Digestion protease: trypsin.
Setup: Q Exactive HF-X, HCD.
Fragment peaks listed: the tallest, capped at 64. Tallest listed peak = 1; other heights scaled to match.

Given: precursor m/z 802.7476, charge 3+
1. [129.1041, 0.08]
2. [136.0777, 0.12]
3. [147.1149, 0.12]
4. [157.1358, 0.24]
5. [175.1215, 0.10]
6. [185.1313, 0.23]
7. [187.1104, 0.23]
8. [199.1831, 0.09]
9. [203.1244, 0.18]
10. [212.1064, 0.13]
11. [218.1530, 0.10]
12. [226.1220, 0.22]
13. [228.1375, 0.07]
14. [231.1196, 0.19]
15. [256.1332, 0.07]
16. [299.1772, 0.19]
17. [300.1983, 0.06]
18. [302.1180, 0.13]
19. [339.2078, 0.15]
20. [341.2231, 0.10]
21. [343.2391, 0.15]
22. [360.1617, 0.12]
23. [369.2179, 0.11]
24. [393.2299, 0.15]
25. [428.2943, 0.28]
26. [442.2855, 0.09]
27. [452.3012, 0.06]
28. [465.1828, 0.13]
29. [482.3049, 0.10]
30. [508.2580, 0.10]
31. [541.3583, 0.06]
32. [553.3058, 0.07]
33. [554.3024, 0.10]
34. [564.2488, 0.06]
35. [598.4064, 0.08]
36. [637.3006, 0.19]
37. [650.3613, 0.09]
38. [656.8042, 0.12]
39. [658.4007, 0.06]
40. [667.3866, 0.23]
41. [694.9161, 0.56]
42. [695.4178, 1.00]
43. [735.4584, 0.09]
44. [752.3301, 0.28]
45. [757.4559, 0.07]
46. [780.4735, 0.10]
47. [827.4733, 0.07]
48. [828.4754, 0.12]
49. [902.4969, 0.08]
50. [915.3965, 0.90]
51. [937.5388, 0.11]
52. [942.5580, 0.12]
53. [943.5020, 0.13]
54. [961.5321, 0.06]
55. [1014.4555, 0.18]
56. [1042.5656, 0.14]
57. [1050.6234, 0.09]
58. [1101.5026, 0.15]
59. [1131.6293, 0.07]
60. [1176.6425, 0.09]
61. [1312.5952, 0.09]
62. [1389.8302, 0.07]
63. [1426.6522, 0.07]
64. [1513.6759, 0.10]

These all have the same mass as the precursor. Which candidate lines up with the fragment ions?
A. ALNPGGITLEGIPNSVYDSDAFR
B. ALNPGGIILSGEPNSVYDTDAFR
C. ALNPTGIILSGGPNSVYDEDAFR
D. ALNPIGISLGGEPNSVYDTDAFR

Choice C, ALNPTGIILSGGPNSVYDEDAFR.

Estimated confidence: confident
Marked peaks: 136.0777 = immonium Y; 157.1358 = a2; 175.1215 = y1; 185.1313 = b2; 212.1064 = GGP internal; 256.1332 = PTG internal; 299.1772 = b3; 369.2179 = PTGI internal; 393.2299 = y3; 482.3049 = PTGII internal; 508.2580 = y4; 554.3024 = b6; 637.3006 = y5; 650.3613 = b7-NH3; 656.8042 = y11²⁺; 667.3866 = b7; 752.3301 = y6; 780.4735 = b8; 915.3965 = y7; 1014.4555 = y8; 1101.5026 = y9; 1312.5952 = y11; 1426.6522 = y13; 1513.6759 = y14